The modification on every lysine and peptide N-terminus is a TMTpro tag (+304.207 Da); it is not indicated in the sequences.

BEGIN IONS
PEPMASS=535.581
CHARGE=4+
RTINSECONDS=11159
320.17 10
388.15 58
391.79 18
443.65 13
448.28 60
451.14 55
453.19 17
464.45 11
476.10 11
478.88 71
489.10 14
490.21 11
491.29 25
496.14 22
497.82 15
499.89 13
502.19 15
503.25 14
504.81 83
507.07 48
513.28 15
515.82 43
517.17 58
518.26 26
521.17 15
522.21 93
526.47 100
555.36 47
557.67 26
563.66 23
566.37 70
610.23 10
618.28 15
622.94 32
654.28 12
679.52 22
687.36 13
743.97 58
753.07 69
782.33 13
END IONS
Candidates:
1) YSVQLLTPANLLAK [99%]
Modifications: only the fixed ones
Elemental formula: C87[13C]14H169N19[15N]4O26
Monoisotopic mass: 2138.2960 Da
Matched intensity: 36%
Annotated peaks: y2 522.21 | y8(2+) 566.37 | b11(2+) 753.07 | y1 451.14 | b7(2+) or b2 555.36 | y7(2+) 515.82 | y9(2+) 622.94 | y10(2+) 679.52 | y3-NH3 618.28 | b4 782.33 | b10-H2O(2+) 687.36 | b3 654.28

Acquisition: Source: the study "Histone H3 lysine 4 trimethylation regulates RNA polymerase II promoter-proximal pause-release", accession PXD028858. Sample origin: Mus musculus. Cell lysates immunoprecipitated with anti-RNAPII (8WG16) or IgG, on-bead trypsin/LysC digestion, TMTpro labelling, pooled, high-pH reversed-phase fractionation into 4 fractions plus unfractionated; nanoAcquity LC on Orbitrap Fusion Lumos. Sample conditions: strain: E14 embryonic stem cells, DPY30-mAID; material: cells; extract: immunoprecipitate; mixed conditions: vehicle (DMSO) 0 h and auxin 8 h; anti-RNA polymerase II and IgG control pull-downs. The proteins were cleaved with trypsin. The mass spectrometer used was Orbitrap Fusion Lumos, with CID as the fragmentation method. The fragment scans are low resolution (about ±0.5 m/z).